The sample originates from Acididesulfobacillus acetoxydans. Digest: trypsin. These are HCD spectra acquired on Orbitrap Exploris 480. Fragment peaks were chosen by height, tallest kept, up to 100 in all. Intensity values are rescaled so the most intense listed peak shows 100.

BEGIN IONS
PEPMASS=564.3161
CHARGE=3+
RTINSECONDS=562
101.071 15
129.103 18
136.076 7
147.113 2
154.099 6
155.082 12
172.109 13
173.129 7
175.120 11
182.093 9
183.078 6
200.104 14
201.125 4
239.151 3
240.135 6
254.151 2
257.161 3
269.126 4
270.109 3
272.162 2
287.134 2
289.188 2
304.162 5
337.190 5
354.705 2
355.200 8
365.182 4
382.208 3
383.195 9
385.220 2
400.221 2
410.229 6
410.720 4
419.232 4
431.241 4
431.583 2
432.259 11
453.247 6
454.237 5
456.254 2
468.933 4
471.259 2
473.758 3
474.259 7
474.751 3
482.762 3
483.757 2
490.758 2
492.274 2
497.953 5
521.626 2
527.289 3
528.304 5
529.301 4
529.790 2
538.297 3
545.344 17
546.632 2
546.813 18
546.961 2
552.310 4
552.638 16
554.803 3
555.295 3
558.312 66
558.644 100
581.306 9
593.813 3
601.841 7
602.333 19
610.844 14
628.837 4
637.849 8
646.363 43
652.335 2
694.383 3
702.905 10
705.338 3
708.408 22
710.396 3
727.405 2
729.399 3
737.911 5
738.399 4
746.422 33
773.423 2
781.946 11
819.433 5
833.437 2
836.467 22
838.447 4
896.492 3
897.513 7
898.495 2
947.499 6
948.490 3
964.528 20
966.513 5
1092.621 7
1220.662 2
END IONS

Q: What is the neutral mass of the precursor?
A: A neutral mass of 1689.926 Da follows from (m/z − 1.00728) × 3.

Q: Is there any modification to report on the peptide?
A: None to report.

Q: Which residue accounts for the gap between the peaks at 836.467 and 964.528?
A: The interval measures 128.061 and matches glutamine (Q), residue mass 128.059.

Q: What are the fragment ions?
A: 175.120 y1 | 304.162 y2 | 432.259 y3 | 545.344 y4 | 708.408 y5 | 354.705 y5^2+ | 836.467 y6 | 964.528 y7 | 482.762 y7^2+ | 1092.621 y8 | 546.813 y8^2+ | 610.844 y9^2+ | 646.363 y10^2+ | 702.905 y11^2+ | 746.422 y12^2+ | 497.953 y12^3+ | 781.946 y13^2+ | 521.626 y13^3+ | 200.104 b2 | 287.134 b3 | 400.221 b4 | 471.259 b5 | 727.405 b7 | 492.274 b9^2+ | 694.383 b12^2+ | 819.433 y6-NH3 | 410.229 y6-NH3^2+ | 947.499 y7-NH3 | 473.758 y7-H2O^2+ | 474.259 y7-NH3^2+ | 538.297 y8-NH3^2+ | 601.841 y9-H2O^2+ | 602.333 y9-NH3^2+ | 637.849 y10-NH3^2+ | 737.911 y12-NH3^2+ | 773.423 y13-NH3^2+ | 182.093 b2-H2O | 183.078 b2-NH3 | 269.126 b3-H2O | 270.109 b3-NH3 | 382.208 b4-H2O | 383.195 b4-NH3 | 453.247 b5-H2O | 454.237 b5-NH3 | 581.306 b6-H2O | 355.200 b7-H2O^2+ | 838.447 b8-NH3 | 419.232 b8-H2O^2+ | 966.513 b9-NH3 | 483.757 b9-NH3^2+ | 101.071 a1 | 172.109 a2 | 558.312 prec-H2O^3+ | 558.644 prec-NH3^3+ | 173.129 internal SL-CO | 201.125 internal SL | 254.151 internal ASL-H2O | 257.161 internal QK | 272.162 internal ASL | 385.220 internal QKQ | 136.076 immonium Y

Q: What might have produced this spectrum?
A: QASLAQKQQYLKER, 99%